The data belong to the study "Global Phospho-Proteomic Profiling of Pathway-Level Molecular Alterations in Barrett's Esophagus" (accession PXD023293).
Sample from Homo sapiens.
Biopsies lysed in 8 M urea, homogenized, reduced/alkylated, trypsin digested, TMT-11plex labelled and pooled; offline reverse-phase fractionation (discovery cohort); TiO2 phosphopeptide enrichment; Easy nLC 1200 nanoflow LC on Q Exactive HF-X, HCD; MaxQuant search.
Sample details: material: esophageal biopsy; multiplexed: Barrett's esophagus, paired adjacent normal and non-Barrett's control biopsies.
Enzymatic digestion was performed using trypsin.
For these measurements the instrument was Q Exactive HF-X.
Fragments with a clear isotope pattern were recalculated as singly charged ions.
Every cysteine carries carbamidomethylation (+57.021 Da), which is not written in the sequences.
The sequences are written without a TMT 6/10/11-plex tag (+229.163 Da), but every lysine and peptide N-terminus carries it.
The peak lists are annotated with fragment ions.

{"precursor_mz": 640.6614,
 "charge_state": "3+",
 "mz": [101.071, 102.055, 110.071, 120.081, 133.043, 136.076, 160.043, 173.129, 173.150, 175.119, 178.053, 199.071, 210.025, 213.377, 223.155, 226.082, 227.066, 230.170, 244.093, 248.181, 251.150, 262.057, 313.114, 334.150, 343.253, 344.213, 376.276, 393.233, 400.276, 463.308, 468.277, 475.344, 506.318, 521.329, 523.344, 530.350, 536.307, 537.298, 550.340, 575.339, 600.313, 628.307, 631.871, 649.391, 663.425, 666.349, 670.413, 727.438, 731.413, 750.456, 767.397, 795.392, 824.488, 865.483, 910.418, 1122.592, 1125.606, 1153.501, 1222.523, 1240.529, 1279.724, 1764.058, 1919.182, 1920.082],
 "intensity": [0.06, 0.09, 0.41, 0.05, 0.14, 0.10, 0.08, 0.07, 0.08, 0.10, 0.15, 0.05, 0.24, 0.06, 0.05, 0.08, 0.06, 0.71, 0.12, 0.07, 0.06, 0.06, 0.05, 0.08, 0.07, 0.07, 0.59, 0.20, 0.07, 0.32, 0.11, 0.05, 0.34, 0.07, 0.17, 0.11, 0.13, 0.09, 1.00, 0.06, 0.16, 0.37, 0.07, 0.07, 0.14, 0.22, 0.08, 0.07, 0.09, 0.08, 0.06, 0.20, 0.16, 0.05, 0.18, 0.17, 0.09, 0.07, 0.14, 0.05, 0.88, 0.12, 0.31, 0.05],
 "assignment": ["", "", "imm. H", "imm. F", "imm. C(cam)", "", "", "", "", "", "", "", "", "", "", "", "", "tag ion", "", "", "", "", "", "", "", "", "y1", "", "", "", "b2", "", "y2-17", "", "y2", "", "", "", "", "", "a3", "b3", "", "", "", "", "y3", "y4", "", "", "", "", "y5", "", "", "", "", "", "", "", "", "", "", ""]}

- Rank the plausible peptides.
  1. THCPPCNPGFFK - very high, 99%

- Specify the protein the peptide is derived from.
  Endosome/lysosome-associated apoptosis and autophagy regulator 1 (ELAPOR1, Q6UXG2), residues 377 to 388.

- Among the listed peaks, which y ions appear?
  y1, y2, y3, y4 and y5.

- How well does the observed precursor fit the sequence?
  The calculated value is m/z 640.6602, and the resulting error is +1.9 ppm.